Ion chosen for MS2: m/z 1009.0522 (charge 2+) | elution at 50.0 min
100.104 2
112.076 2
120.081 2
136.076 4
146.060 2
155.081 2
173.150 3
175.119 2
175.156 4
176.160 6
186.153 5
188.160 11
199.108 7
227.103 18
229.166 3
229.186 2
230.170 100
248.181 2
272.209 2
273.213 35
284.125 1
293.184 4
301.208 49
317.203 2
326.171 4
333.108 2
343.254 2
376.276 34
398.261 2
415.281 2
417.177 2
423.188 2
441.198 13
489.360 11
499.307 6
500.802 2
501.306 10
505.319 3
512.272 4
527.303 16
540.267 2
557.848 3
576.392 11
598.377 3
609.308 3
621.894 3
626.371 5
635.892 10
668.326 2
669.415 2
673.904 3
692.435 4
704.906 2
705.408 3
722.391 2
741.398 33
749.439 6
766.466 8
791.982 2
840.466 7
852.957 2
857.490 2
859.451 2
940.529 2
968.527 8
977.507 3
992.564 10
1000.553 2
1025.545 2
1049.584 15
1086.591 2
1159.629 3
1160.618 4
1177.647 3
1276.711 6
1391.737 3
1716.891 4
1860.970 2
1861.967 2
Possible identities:
* (tmt)-APEVDVQGPEW(kyn)SLK(tmt): 90%
Modified residues: a TMT 6/10/11-plex tag on the N-terminus, oxidation to kynurenine on W11 and a TMT 6/10/11-plex tag on K14
Theoretical neutral mass: 2016.0934 Da
Precursor error: -1.7 ppm
Bond coverage: 12 of 13
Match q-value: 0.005
From protein: AHNAK nucleoprotein (Ahnak, E9Q616)
Position in protein: 1111-1124
Stretches of unproven order: P9-E10
Fragment annotation: 230.170 -> cleaved tag; 301.208 -> b_1; 273.213 -> a_1; 376.276 -> y_1; 741.398 -> b_5; 227.103 -> internal-PE; 527.303 -> b_3; 1049.584 -> y_7; 441.198 -> internal-PEVD; 489.360 -> y_2; 576.392 -> y_3; 992.564 -> y_6; 766.466 -> y_4; 968.527 -> b_7; 199.108 -> internal-PE-28; 840.466 -> b_6; 1276.711 -> y_9; 749.439 -> y_4-17; 499.307 -> a_3; 626.371 -> b_4; 326.171 -> internal-PEV; 1160.618 -> y_8-17; 1716.891 -> y_13; 1391.737 -> y_10; 598.377 -> a_4; 1177.647 -> y_8; 1159.629 -> y_8-18; 155.081 -> internal-GP; 940.529 -> a_7; 540.267 -> internal-PEVDV; 1025.545 -> b_8; 417.177 -> internal-PEW(kyn); 398.261 -> b_2; 668.326 -> internal-PEVDVQ; 284.125 -> internal-GPE

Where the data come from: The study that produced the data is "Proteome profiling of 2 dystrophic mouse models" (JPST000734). The sample comes from Mus musculus. Sample details: strain: C57BL/6 background; material: tibialis anterior muscle; health: mixed: healthy and Duchenne muscular dystrophy models; multiplexed genotypes: wild type, mdx, mdx52 (3 mice each); fraction: IEF fraction 26. The digest was prepared with trypsin. Fragment spectra were generated by HCD and measured on Q Exactive.